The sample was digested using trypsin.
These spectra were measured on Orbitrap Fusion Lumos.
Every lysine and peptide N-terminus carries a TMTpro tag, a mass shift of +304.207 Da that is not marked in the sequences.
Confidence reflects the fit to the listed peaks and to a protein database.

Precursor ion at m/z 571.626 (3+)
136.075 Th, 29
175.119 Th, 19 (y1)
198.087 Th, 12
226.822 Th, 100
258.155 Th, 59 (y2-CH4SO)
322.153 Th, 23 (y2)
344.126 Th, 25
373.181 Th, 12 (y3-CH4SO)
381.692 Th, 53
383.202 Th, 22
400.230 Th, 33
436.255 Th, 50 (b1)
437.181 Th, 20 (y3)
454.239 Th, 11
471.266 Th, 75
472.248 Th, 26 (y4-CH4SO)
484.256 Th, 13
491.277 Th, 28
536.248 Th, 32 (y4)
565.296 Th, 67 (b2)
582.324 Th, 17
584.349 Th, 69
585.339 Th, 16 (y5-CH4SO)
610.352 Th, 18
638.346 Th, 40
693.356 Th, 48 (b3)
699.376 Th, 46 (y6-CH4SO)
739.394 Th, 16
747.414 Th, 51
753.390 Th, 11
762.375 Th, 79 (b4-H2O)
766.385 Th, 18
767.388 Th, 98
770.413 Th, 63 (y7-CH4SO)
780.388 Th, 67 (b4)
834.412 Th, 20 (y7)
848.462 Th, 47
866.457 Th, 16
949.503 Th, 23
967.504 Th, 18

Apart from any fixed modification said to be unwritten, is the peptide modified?
Yes, modified as follows: oxidation on M11.

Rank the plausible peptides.
MEQSVANLVDM(+15.99)R
Assignment confidence: high, 99%
Other possibilities: -
Likely interfering peptide: EGFEVTYLAPQR, 3+, precursor 571.98. Ions: y3 at 400.230, y4 at 471.266, b2 at 491.277, y5 at 584.349, b3 at 638.346, y6 at 747.414, b4 at 767.388, y7 at 848.462, b5 at 866.457, b6 at 967.504